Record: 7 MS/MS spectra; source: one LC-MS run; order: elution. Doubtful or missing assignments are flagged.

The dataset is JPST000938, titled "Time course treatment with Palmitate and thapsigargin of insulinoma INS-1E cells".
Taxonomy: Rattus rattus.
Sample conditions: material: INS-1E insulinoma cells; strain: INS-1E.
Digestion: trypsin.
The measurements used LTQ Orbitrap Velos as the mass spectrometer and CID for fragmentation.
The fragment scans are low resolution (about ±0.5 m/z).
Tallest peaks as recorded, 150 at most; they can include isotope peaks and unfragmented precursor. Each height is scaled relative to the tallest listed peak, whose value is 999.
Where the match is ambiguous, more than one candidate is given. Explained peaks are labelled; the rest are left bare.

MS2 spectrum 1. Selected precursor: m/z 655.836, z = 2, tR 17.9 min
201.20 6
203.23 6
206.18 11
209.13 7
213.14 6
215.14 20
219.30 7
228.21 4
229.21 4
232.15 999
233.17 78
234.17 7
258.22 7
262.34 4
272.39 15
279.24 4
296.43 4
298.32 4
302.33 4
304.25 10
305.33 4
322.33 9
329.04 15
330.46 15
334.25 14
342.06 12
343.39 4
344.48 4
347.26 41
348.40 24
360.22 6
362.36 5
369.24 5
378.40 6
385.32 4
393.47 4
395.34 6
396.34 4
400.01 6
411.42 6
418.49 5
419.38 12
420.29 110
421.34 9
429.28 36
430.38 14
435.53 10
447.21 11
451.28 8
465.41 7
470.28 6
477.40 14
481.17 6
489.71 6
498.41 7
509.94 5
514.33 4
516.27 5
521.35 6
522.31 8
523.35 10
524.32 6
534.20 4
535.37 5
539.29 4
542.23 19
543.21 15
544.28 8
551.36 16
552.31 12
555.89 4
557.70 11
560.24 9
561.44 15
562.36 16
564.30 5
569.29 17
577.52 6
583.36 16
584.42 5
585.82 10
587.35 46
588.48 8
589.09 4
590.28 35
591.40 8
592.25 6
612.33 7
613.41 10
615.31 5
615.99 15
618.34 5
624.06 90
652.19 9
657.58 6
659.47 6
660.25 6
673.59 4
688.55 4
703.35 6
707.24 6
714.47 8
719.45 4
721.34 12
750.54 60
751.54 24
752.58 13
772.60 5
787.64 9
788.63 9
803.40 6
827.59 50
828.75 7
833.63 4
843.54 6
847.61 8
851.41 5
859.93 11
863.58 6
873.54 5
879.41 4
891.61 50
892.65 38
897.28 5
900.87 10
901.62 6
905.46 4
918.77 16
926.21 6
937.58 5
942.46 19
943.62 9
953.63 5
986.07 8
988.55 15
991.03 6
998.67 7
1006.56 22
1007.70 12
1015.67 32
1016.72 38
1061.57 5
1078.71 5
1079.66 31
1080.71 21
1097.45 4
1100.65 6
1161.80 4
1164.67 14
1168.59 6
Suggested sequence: no reliable match

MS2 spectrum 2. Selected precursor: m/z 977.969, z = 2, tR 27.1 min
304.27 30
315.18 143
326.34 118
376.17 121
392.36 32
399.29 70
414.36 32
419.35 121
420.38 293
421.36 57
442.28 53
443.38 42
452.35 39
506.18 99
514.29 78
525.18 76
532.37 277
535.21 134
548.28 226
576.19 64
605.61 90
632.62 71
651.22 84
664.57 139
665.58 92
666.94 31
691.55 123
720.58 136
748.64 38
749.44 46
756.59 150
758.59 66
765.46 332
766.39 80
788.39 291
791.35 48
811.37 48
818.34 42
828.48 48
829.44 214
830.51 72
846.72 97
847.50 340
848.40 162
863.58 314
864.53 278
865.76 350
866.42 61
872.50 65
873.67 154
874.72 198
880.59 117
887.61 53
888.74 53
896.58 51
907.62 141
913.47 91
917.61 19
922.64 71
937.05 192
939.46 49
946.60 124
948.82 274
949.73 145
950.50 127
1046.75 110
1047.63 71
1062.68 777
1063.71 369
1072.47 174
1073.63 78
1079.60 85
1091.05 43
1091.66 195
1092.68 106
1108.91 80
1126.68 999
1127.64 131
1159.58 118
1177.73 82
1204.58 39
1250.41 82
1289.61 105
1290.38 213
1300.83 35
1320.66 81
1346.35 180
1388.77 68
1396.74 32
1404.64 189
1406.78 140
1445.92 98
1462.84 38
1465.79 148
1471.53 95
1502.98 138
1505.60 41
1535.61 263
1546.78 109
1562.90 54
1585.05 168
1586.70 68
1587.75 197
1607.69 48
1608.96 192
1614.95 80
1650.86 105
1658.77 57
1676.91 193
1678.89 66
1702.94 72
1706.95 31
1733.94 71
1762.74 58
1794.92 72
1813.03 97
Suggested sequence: none found

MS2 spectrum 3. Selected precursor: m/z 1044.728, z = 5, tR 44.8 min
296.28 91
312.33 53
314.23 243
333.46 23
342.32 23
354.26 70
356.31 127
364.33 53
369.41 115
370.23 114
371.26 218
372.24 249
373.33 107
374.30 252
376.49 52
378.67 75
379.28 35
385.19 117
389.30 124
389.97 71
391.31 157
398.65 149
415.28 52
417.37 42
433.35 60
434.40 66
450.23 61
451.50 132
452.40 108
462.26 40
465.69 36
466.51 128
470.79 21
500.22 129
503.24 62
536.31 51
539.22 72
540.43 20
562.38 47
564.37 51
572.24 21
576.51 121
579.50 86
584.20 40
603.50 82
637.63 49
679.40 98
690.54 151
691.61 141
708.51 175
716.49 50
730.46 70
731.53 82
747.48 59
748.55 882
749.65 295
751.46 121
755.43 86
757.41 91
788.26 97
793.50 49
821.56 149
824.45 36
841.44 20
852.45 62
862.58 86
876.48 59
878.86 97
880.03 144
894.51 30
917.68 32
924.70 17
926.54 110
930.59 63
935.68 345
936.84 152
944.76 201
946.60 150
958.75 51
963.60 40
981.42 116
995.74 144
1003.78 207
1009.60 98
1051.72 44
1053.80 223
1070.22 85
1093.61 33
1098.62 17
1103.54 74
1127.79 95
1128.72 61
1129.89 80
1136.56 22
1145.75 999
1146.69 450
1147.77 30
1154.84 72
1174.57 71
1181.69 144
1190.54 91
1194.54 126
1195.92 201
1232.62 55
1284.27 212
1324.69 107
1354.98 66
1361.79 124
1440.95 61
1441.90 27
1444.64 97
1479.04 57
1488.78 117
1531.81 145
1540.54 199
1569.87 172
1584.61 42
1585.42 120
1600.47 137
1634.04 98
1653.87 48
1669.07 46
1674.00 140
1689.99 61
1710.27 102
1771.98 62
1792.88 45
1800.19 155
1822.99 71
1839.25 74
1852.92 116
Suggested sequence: unknown

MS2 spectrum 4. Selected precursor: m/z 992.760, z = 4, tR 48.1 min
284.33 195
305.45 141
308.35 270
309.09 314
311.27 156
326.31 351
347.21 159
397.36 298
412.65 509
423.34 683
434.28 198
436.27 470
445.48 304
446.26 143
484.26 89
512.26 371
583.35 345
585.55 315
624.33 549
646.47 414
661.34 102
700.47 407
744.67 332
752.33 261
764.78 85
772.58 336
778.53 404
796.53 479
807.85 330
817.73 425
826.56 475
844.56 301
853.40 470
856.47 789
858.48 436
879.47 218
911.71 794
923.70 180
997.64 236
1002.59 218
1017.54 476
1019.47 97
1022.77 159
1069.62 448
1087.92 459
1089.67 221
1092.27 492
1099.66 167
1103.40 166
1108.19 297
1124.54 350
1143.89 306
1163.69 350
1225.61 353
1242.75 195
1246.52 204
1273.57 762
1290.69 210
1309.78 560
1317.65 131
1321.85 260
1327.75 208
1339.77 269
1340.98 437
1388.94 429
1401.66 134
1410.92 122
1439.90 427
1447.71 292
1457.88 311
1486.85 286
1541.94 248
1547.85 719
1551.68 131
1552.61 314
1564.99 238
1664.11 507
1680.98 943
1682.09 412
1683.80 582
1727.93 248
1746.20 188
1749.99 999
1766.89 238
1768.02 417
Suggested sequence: unknown

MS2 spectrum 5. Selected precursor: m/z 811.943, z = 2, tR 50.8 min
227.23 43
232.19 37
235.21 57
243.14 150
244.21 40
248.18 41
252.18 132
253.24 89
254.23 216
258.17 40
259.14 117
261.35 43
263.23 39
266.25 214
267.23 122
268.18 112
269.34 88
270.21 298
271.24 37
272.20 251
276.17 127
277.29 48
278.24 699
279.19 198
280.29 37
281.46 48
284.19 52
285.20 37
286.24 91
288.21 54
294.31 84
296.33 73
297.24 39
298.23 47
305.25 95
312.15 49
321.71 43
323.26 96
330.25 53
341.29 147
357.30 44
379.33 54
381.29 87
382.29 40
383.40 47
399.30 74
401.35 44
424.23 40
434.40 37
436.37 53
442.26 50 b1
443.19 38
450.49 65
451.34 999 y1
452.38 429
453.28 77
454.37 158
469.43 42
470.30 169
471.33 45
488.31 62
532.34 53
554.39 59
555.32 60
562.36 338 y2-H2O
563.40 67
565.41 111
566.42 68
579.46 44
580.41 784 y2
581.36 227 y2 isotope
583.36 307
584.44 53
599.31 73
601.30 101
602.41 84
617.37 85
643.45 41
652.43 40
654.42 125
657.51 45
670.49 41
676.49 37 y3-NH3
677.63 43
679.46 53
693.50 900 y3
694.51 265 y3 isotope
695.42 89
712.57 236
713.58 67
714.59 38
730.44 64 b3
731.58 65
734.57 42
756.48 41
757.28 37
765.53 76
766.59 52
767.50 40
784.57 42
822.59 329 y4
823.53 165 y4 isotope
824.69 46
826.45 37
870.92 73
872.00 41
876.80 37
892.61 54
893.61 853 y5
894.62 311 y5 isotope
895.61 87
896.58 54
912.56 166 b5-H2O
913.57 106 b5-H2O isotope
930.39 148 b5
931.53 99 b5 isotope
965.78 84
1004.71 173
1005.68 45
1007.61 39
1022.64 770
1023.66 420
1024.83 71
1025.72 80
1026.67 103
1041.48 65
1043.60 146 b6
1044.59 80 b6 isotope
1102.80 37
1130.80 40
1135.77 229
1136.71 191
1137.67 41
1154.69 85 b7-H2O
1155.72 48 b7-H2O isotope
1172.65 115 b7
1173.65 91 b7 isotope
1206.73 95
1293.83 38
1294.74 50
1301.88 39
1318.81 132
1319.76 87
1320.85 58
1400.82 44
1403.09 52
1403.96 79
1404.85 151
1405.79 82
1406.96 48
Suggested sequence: [+304.2054]-HC[+57.0215]QAELEK[+304.2054] (95%)
Mods: an iTRAQ 8-plex tag on the N-terminus, carbamidomethylation on C2 and an iTRAQ 8-plex tag on K8; Calculated mass: 1621.8707 Da; Intensity explained: 35%

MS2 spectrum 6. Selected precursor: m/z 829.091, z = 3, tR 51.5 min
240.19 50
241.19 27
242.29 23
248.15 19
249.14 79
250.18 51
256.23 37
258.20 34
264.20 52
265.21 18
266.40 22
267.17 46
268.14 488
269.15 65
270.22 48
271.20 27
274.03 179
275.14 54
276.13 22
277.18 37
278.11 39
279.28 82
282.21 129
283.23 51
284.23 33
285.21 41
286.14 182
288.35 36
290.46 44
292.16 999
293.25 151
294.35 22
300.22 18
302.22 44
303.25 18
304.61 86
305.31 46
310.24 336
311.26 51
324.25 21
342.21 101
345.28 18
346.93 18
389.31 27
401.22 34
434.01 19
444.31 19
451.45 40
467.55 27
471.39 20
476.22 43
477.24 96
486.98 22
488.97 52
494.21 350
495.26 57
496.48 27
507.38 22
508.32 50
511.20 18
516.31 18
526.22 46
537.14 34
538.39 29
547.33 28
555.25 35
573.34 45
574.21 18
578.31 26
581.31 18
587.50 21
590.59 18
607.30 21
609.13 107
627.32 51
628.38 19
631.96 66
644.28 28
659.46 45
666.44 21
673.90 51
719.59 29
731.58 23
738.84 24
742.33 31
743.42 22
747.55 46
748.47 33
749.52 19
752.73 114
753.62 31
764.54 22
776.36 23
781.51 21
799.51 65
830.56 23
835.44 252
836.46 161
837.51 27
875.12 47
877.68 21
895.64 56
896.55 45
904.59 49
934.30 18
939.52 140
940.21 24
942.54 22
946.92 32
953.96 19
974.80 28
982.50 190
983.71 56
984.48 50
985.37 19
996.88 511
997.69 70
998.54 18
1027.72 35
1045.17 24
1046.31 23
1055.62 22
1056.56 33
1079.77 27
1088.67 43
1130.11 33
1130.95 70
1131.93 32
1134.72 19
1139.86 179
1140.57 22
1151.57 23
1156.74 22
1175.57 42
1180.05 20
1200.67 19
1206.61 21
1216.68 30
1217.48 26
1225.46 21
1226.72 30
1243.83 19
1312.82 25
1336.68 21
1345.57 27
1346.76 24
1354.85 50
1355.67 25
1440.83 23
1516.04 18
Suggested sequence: unidentified

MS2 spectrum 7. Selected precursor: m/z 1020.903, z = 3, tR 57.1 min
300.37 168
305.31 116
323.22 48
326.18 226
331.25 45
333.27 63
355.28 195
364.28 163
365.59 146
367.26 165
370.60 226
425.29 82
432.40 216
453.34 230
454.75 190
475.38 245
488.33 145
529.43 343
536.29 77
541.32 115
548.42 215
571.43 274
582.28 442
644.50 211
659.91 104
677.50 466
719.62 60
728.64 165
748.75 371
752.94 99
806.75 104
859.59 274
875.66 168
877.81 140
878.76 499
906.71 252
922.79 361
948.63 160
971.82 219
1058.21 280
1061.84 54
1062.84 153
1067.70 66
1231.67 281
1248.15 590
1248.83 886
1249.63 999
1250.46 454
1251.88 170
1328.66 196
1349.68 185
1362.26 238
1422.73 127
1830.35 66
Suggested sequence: none found